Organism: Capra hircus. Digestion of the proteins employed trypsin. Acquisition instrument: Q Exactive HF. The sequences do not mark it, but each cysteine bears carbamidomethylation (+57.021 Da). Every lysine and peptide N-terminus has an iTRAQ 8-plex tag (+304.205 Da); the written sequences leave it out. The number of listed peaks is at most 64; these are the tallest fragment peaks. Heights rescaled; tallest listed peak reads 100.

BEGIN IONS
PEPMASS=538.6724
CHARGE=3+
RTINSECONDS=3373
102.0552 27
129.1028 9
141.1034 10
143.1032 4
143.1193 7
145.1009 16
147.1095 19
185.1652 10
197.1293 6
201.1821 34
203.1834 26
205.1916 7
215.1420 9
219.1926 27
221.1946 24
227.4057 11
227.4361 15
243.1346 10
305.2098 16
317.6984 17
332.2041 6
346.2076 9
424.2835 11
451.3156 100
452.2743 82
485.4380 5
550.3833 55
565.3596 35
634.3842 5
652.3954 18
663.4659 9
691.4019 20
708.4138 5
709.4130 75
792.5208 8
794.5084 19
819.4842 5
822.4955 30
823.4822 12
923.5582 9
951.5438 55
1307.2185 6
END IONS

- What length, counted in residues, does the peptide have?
  9 amino acid residues.

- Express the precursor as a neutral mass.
  1612.995 Da, i.e. (m/z − 1.00728) × 3.

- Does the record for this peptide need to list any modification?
  No, none.

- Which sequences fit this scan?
  FLSGLELVK
Match confidence: 0.99

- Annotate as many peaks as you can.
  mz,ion
451.3156,y1
452.2743,b1
709.4130,b4
951.5438,b6
550.3833,y2
565.3596,b2
822.4955,b5
102.0552,imm E
691.4019,b4-H2O
652.3954,b3
305.2098,whole tag
424.2835,a1
243.1346,internal LE
663.4659,y3
792.5208,y4
634.3842,b3-H2O

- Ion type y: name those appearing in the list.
  y1, y2, y3 and y4.

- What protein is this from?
  non-specific serine/threonine protein kinase (A0A8C2RZW6), residues 32 to 40 (shared; other genes: 3).